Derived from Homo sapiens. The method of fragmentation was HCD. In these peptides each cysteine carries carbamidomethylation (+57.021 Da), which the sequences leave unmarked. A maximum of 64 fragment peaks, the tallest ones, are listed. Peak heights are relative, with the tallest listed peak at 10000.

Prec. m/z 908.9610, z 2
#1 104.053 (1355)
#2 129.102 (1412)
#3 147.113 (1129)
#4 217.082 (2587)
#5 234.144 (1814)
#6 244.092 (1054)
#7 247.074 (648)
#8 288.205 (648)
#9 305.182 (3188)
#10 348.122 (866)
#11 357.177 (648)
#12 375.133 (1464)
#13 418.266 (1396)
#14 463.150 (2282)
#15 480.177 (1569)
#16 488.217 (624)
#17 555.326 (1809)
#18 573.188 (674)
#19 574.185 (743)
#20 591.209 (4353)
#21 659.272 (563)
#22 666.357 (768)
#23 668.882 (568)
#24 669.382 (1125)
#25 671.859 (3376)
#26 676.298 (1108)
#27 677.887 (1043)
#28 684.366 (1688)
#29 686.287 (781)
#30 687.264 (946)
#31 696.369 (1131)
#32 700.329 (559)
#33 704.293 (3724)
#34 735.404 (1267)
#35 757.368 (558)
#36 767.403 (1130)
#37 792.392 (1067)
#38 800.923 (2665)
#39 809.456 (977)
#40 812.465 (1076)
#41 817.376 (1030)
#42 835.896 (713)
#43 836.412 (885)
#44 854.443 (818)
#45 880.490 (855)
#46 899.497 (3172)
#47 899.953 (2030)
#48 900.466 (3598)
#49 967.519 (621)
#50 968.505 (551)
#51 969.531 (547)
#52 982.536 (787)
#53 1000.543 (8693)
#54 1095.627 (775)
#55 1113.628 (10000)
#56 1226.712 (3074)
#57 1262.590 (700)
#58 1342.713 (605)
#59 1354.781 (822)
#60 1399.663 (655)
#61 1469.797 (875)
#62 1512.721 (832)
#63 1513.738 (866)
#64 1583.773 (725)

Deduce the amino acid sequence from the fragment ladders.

Converting the precursor at m/z 908.9610 (2+) to neutral mass gives 1815.907 Da.

y series, read from the C-terminus, beginning at water plus a proton (19.018):
y1 147.113: +128.095 = K
y2 234.144: +87.031 = S
y3 305.182: +71.038 = A
y4 418.266: +113.084 = L/I
y5 555.326: +137.060 = H
y6 684.366: +129.040 = E
y7 812.465: +128.099 = K
y8 899.497: +87.032 = S
y9 1000.543: +101.046 = T
y10 1113.628: +113.085 = L/I
y11 1226.712: +113.084 = L/I
y12 1354.781: +128.069 = Q
y13 1469.797: +115.016 = D
Beyond the last y ion, up to the whole peptide (MH+): 347.12 = an open gap

The b ladder begins at 1.007 (a proton) and is read from the N-terminus:
b2 217.082: +216.075 = tentatively D + T, or E + S, order unknown
b3 348.122: +131.040 = M
b4 463.150: +115.028 = D
b5 591.209: +128.059 = Q
b6 704.293: +113.084 = L/I
b7 817.376: +113.083 = L/I
b ion 1262.590: +445.214 = an open gap
b ion 1399.663: +137.073 = H
b ion 1583.773: +184.110 = tentatively A + L/I, order unknown
Last b ion to whole peptide (MH+, less water): 215.13 = tentatively K + S, order unknown

These steps get as far as (216.075 Da)MDQLLTSKEHLASK, leaving the gaps open. Any L could be I.

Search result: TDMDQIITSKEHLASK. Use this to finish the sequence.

216.075: TD, 216.075 by calculation
Whole peptide: calculated 1815.904 Da, measured 1815.907.

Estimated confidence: high
Peak labels: 104.05: imm M, 129.10: y1-H2O, 147.11: y1, 217.08: b2, 234.14: y2, 244.09: int(DQ), 247.07: int(DM), 305.18: y3, 348.12: b3, 357.18: int(DQI), 375.13: int(MDQ), 418.27: y4, 463.15: b4, 488.22: int(MDQI), 555.33: y5, 574.19: b5-NH3, 591.21: b5, 666.36: y6-H2O, 668.88: y12-H2O++, 669.38: y12-NH3++, 676.30: a6, 677.89: y12++, 684.37: y6, 686.29: b6-H2O, 687.26: b6-NH3, 700.33: b12++, 704.29: b6, 735.40: y13++, 792.39: b14++, 800.92: y14++, 812.47: y7, 817.38: b7, 899.50: y8, 899.95: parent-H2O++, 982.54: y9-H2O, 1000.54: y9, 1113.63: y10, 1226.71: y11, 1262.59: b11, 1354.78: y12, 1399.66: b12, 1469.80: y13, 1583.77: b14